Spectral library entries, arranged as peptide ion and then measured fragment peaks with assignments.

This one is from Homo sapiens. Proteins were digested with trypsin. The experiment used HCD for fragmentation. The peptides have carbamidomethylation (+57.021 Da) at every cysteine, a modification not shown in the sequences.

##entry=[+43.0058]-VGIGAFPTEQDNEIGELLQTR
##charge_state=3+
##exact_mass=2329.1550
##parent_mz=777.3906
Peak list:
- 199.108 : 4 "int(PT)"
- 200.102 : 21 "b2"
- 228.134 : 4 "int(GIG)"
- 242.150 : 3 "int(LQ)"
- 271.175 : 3
- 276.165 : 12 "y2"
- 285.191 : 26 "a3"
- 298.212 : 3
- 299.171 : 6 "int(GIGA)"
- 310.138 : 4 "int(PTE-H2O)"
- 313.186 : 24 "b3"
- 328.148 : 4 "int(PTE)"
- 333.154 : 3
- 361.213 : 3
- 370.207 : 42 "b4"
- 373.173 : 3
- 404.224 : 23 "y3"
- 418.243 : 6
- 441.245 : 31 "b5"
- 446.238 : 5
- 456.209 : 7 "int(PTEQ)"
- 517.309 : 27 "y4"
- 571.235 : 10 "int(PTEQD)"
- 588.317 : 4 "b6"
- 603.276 : 3
- 630.391 : 22 "y5"
- 685.275 : 4 "int(PTEQDN)"
- 718.301 : 3
- 721.417 : 6
- 756.451 : 7
- 758.955 : 3
- 759.434 : 12 "y6"
- 796.316 : 3
- 797.296 : 6
- 798.445 : 2 "y7-H2O"
- 814.315 : 13
- 816.455 : 100 "y7"
- 862.925 : 7 "y15-H2O(2+)"
- 863.420 : 12 "y15-NH3(2+)"
- 871.929 : 46 "y15(2+)"
- 910.370 : 4
- 921.475 : 3
- 927.402 : 5
- 929.540 : 32 "y8"
- 936.451 : 4 "y16-H2O(2+)"
- 936.958 : 5 "y16-NH3(2+)"
- 945.464 : 23 "y16(2+)"
- 961.387 : 4
- 1058.582 : 8 "y9"
- 1089.447 : 3
- 1113.479 : 3
- 1142.633 : 3
- 1172.626 : 10 "y10"
- 1202.534 : 3
- 1226.554 : 2
- 1259.543 : 7
- 1260.587 : 5
- 1287.649 : 12 "y11"
- 1359.646 : 3
- 1398.691 : 3 "y12-NH3"
- 1415.709 : 10 "y12"
- 1544.751 : 5 "y13"
- 1645.816 : 3
- 1742.855 : 8 "y15"
Conf.: firm

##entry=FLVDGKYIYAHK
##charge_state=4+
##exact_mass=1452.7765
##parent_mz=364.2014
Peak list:
- 110.072 : 9 "imm. H"
- 119.050 : 2
- 120.081 : 100 "imm. F"
- 129.103 : 27 "y1-H2O"
- 130.087 : 4 "y1-NH3"
- 136.076 : 23 "imm. Y"
- 147.113 : 6 "y1"
- 149.024 : 2
- 156.077 : 4
- 169.097 : 5
- 185.165 : 23 "int(LV-CO)"
- 186.124 : 10 "int(GK)"
- 187.108 : 3 "int(VD-CO)"
- 192.078 : 2
- 209.104 : 13 "int(AH)"
- 213.160 : 6 "int(LV)"
- 215.103 : 4 "int(VD)"
- 217.643 : 2
- 233.165 : 51 "a2"
- 248.151 : 2
- 249.160 : 8 "int(YI-CO)"
- 259.641 : 2 "y4(2+)"
- 261.160 : 18 "b2"
- 266.161 : 9 "y2-H2O"
- 277.156 : 2 "int(YI)"
- 279.046 : 3
- 283.140 : 7
- 284.172 : 9 "y2"
- 301.152 : 3 "int(DGK)"
- 320.173 : 2
- 327.183 : 3 "y8(3+)"
- 331.177 : 3
- 337.199 : 3 "y3-H2O"
- 349.188 : 4 "int(GKY)"
- 355.209 : 15 "y3"
- 360.231 : 1 "b3"
- 366.216 : 2
- 372.167 : 5 "int(YAH)"
- 390.180 : 2
- 434.280 : 2
- 446.205 : 3
- 462.272 : 5 "int(GKYI)"
- 464.214 : 5 "int(DGKY)"
- 475.256 : 2 "b4"
- 485.253 : 2 "int(IYAH)"
- 490.272 : 8 "y8(2+)"
- 500.262 : 4 "y4-H2O"
- 518.273 : 26 "y4"
- 538.780 : 4 "y9-H2O(2+)"
- 547.786 : 16 "y9(2+)"
- 549.302 : 4
- 563.288 : 2
- 577.299 : 4 "b10-NH3(2+)"
- 597.323 : 3 "y10(2+)"
- 613.348 : 2
- 631.356 : 9 "y5"
- 648.318 : 2
- 666.329 : 2
- 676.367 : 3
- 776.407 : 3
- 794.420 : 16 "y6"
- 811.407 : 2
- 823.441 : 3 "b7"
- 948.463 : 3
Conf.: firm

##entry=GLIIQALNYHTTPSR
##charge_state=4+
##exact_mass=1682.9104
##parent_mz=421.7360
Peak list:
- 110.072 : 67 "imm. H"
- 120.082 : 100
- 129.103 : 30
- 130.087 : 14
- 131.119 : 11
- 134.994 : 13
- 136.076 : 30 "imm. Y"
- 143.119 : 52 "a2"
- 147.113 : 14
- 157.134 : 9
- 158.093 : 8 "y1-NH3"
- 171.113 : 15 "b2"
- 175.120 : 44 "y1"
- 185.166 : 33
- 199.181 : 27 "int(LI-CO)"
- 225.124 : 10
- 227.177 : 8 "int(LI)"
- 228.135 : 13 "int(LN)"
- 235.084 : 21
- 239.176 : 8
- 242.151 : 29 "int(IQ)"
- 249.161 : 15
- 250.119 : 14
- 252.111 : 15
- 253.092 : 8
- 274.131 : 11
- 284.198 : 32 "b3"
- 286.187 : 12
- 288.205 : 17
- 294.183 : 26
- 296.155 : 9
- 299.172 : 9 "int(ALN)"
- 301.130 : 13 "int(YH)"
- 303.129 : 11
- 324.146 : 16
- 340.679 : 33 "y6-H2O(2+)"
- 342.180 : 12 "y3-NH3"
- 349.684 : 21 "y6(2+)"
- 353.183 : 9
- 355.236 : 14 "int(IIQ)"
- 359.205 : 30 "y3"
- 387.273 : 14
- 397.163 : 11
- 405.218 : 8
- 416.228 : 8
- 460.254 : 32 "y4"
- 468.738 : 9
- 472.291 : 14
- 488.321 : 16
- 524.250 : 10
- 543.292 : 9 "y5-H2O"
- 561.302 : 72 "y5"
- 564.317 : 21
- 571.289 : 12 "y10-H2O(2+)"
- 601.406 : 40
- 624.270 : 15
- 635.818 : 8 "y11-NH3(2+)"
- 651.338 : 13
- 680.353 : 11 "y6-H2O"
- 698.361 : 43 "y6"
- 773.387 : 13
- 798.407 : 18
- 861.429 : 11 "y7"
- 975.465 : 9 "y8"
Conf.: firm